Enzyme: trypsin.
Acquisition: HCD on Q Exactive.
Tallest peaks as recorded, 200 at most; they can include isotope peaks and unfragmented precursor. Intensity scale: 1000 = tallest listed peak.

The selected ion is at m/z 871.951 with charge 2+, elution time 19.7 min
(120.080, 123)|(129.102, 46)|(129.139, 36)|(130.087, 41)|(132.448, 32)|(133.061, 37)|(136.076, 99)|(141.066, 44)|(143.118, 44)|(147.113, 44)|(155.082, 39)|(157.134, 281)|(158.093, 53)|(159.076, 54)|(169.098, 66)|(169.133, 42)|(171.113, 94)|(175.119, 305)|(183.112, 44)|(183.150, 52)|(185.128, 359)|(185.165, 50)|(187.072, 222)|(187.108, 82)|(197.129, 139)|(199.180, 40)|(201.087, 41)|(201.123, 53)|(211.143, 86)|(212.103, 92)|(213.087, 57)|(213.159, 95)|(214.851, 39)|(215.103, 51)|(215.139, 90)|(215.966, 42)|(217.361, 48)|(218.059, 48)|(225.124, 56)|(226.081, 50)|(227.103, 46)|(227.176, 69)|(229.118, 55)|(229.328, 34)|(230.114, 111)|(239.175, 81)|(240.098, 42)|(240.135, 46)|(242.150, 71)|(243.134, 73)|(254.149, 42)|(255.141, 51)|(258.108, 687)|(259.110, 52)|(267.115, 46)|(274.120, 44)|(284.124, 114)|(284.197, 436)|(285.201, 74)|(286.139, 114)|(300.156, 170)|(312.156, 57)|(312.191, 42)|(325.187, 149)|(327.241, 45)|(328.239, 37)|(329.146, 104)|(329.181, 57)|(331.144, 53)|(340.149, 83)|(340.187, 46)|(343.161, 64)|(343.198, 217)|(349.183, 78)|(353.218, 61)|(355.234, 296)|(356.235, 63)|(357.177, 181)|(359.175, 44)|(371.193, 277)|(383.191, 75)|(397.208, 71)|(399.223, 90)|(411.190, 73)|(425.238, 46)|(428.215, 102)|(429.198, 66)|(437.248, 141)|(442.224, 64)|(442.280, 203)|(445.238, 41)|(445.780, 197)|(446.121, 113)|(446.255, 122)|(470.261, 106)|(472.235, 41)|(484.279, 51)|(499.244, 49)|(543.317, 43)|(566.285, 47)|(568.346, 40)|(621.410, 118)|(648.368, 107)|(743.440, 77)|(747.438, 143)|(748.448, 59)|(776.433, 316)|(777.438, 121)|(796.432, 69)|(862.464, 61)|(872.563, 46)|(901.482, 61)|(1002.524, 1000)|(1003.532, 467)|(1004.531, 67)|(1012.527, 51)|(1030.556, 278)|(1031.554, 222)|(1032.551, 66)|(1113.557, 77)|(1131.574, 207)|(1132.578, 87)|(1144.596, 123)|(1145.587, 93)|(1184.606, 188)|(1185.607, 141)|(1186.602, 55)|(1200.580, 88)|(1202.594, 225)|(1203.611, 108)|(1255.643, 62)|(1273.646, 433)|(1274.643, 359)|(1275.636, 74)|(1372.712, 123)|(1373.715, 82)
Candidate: ADAIVAAEPEPLEYVR - 99%
Intensity explained: 50%; Bond coverage: 11 of 15; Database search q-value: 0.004; Residues whose order the peaks leave open: A1-D2, P9-E10, P11-L12, Y14-V15
Fragment ions: 1002.524 -> y8, 258.108 -> b3, 1003.532 -> y8 iso1, 284.197 -> internal-AIV, 1273.646 -> y11, 1274.643 -> y11 iso1, 776.433 -> y6, 175.119 -> y1, 355.234 -> internal-AIVA, 371.193 -> b4, 1202.594 -> y10, 187.072 -> b2, 343.198 -> a4, 1131.574 -> y9, 1184.606 -> y10-H2O, 300.156 -> internal-DAI, 1185.607 -> y10-H2O iso1, 437.248 -> y3, 1372.712 -> y12, 777.438 -> y6 iso1, 230.114 -> a3, 470.261 -> b5, 136.076 -> imm Y, 399.223 -> internal-DAIV, 1132.578 -> y9 iso1, 1373.715 -> y12 iso1, 1113.557 -> y9-H2O, 285.201 -> internal-AIV iso1, 1275.636 -> y11 iso2, 242.150 -> internal-VAA, 1004.531 -> y8 iso2, 356.235 -> internal-AIVA iso1, 1255.643 -> y11-H2O, 1186.602 -> y10-H2O iso2, 159.076 -> a2, 158.093 -> y1-NH3, 259.110 -> b3 iso1, 566.285 -> y4, 340.187 -> internal-EPL, 240.098 -> b3-H2O